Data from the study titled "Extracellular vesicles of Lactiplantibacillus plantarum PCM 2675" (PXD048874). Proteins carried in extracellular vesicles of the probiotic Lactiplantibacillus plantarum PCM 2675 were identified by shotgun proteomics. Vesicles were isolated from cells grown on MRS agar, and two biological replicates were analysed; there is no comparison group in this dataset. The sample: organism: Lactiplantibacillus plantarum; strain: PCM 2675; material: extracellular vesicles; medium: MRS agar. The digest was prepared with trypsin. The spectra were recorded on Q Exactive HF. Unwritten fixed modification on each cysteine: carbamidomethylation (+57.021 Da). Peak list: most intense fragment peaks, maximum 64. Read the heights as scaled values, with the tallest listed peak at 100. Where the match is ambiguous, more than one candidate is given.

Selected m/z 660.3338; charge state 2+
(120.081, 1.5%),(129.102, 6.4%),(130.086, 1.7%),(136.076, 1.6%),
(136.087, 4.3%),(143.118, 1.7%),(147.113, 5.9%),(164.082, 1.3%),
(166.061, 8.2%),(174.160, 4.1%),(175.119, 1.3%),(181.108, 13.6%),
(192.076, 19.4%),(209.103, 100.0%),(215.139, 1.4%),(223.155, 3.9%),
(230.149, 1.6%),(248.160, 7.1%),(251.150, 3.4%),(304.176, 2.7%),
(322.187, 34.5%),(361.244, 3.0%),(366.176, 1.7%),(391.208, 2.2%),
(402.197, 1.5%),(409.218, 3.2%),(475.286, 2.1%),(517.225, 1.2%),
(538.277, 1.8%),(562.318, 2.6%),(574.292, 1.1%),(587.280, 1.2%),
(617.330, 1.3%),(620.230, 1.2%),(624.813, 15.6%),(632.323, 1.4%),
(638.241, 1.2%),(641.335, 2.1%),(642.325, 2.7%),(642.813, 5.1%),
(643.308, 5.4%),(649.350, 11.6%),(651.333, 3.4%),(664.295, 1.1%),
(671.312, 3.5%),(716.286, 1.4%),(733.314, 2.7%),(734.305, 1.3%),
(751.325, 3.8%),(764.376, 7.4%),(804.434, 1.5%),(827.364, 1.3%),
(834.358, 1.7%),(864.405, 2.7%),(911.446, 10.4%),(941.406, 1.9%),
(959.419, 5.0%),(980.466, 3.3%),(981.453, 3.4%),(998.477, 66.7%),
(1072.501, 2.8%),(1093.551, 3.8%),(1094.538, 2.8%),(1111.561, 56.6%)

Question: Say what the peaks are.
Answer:
m/z 147.113: y1 +K
m/z 248.160: y2 +T
m/z 361.244: y3 +L
m/z 475.286: y4 +N
m/z 562.318: y5 +S
m/z 649.350: y6 +S
m/z 764.376: y7 +D
m/z 911.446: y8 +F
m/z 998.477: y9 +S
m/z 1111.561: y10 +I
m/z 624.813: y11(2+) +H
m/z 209.103: b2 +AH
m/z 322.187: b3 +I
m/z 409.218: b4 +S
m/z 671.312: b6 +FD
m/z 959.419: b9 +SSN
m/z 1072.501: b10 +L
m/z 587.280: b11(2+) +T
m/z 129.102: y1-H2O
m/z 130.086: y1-NH3
m/z 230.149: y2-H2O
m/z 632.323: y6-NH3
m/z 980.466: y9-H2O
m/z 981.453: y9-NH3
m/z 1093.551: y10-H2O
m/z 1094.538: y10-NH3
m/z 304.176: b3-H2O
m/z 391.208: b4-H2O
m/z 538.277: b5-H2O
m/z 827.364: b8-H2O
m/z 941.406: b9-H2O
m/z 181.108: a2
m/z 651.333: precursor-H2O(2+)
m/z 215.139: int(LT)
m/z 223.155: int(HI-CO)
m/z 251.150: int(HI)
m/z 402.197: int(SSNL)
m/z 120.081: immonium F

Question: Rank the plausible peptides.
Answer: AHISFDSSNLTK, probability 0.99

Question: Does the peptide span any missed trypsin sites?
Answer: No.